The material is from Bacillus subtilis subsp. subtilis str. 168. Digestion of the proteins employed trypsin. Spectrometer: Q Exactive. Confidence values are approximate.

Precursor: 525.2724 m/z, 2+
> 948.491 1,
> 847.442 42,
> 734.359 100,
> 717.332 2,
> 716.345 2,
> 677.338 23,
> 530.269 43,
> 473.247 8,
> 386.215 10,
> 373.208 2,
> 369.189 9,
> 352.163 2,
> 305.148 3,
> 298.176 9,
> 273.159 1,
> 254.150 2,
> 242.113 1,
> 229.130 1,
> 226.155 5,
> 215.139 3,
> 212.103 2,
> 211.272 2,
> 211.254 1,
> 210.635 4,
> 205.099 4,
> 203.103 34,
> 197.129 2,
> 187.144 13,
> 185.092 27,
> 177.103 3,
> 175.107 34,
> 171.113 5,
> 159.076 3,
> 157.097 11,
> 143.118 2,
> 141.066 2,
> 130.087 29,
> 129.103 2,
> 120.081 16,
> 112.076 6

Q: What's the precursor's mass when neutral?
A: 1048.530 Da, where the mass equals 2 times (m/z − 1.00728).

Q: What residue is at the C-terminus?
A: R = arginine.

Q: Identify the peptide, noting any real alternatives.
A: {"TTIGFGSPNR": "very high, 99%"}

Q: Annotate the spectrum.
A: 120.081 = immonium F, 143.118 = internal IG-CO, 171.113 = internal IG, 175.107 = a2, 177.103 = internal GF-CO, 185.092 = b2-H2O, 187.144 = internal TI-CO, 197.129 = internal TI-H2O, 203.103 = b2, 205.099 = internal GF, 212.103 = internal PN, 215.139 = internal TI, 242.113 = internal GSP, 298.176 = b3-H2O, 369.189 = y3-NH3, 373.208 = b4, 386.215 = y3, 473.247 = y4, 530.269 = y5, 677.338 = y6, 716.345 = y7-H2O, 717.332 = y7-NH3, 734.359 = y7, 847.442 = y8, 948.491 = y9